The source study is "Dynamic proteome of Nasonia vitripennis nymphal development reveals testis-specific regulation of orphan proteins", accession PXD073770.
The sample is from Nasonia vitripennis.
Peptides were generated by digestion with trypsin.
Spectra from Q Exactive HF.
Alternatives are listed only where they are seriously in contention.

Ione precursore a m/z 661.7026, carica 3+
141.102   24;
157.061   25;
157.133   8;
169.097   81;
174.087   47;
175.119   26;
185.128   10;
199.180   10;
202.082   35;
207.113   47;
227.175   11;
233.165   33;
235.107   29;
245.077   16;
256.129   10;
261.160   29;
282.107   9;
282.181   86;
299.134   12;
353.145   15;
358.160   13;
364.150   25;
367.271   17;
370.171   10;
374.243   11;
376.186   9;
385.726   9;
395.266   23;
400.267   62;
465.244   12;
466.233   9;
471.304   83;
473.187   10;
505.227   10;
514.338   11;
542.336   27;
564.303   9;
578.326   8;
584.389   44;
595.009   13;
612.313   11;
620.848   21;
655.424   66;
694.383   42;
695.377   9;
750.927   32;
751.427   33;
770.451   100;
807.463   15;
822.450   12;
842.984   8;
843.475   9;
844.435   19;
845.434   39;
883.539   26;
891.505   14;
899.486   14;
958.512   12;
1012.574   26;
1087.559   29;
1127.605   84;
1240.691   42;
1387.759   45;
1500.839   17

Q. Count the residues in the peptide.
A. Residue count: 18.

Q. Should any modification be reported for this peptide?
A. The answer is no.

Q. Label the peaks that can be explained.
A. y1 +R = 175.119; y3 +PK = 400.267; y4 +A = 471.304; y5 +I = 584.389; y6 +A = 655.424; y7 +D = 770.451; y7++ = 385.726; y8 +L = 883.539; y9 +E = 1012.574; y10 +D = 1127.605; y10++ = 564.303; y11 +I = 1240.691; y11++ = 620.848; y12 +F = 1387.759; y12++ = 694.383; y13 +I = 1500.839; y13++ = 750.927; y14++ +I = 807.463; y15++ +A = 842.984; y16++ +P = 891.505; b2 +NS = 202.082; b3 +P = 299.134; b4 +A = 370.171; b3-NH3 = 282.107; b4-NH3 = 353.145; b5-H2O = 465.244; b5-NH3 = 466.233; b6-H2O = 578.326; a2 = 174.087; internal PA-CO = 141.102; internal AI-CO = 157.133; internal PA = 169.097; internal AI = 185.128; internal II-CO = 199.180; internal II = 227.175; internal IF-CO = 233.165; internal DE = 245.077; internal SPA = 256.129; internal IF = 261.160; internal PAI = 282.181; internal IDE = 358.160; internal IIF = 374.243; internal FID = 376.186; internal PAII = 395.266; internal DELD = 473.187; internal FIDE = 505.227; internal PAIIF = 542.336; y13++ isotope = 751.427

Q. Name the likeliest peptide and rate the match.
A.
* NSPAIIFIDELDAIAPKR (99%)

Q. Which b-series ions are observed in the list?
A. b2, b3 and b4.

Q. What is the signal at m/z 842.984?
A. The peak at m/z 842.984 belongs to y15++, i.e. the last 15 residues (AIIFIDELDAIAPKR), charge 2+.

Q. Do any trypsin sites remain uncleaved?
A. Uncut after K17; total 1.